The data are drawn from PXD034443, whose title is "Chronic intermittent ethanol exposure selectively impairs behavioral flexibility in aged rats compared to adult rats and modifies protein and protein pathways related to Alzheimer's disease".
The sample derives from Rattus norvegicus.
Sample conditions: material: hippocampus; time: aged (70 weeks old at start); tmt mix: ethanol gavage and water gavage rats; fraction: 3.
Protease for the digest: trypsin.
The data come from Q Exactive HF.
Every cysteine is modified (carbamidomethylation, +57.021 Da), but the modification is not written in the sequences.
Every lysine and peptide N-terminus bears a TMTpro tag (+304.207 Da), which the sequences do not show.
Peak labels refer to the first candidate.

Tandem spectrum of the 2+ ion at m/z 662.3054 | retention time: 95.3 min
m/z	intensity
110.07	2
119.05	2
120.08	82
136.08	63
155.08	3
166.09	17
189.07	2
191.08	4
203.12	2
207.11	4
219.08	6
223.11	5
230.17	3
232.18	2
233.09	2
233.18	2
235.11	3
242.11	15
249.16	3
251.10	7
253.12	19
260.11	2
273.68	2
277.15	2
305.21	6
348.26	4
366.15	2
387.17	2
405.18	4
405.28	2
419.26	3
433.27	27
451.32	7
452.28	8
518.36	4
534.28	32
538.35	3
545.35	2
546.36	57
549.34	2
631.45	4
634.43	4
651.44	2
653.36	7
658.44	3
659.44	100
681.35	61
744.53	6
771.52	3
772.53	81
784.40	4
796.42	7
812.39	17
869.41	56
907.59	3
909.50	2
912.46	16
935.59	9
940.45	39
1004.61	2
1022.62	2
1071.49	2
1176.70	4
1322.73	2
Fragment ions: F immonium at 120.08; y1 at 166.09; y2-H2O at 235.11; y2 at 253.12; int MGA at 260.11; cleaved tag at 305.21; y3-H2O at 366.15; b1 at 419.26; b2 at 534.28; a3 at 653.36; b3 at 681.35; a4 at 784.40; b4 at 812.39; b5 at 869.41; a6 at 912.46; b6 at 940.45; b7 at 1071.49
Match: NDFMGAMSF (99%)
Molecular formula: C52[13C]7H87N11[15N]2O17S2
Calculated mass: 1322.5960 Da
Bond coverage: 8 of 8
Precursor neutral mass: 1322.596 Da
Cleavage: one end was not made by the enzyme
Residues whose order the peaks leave open: none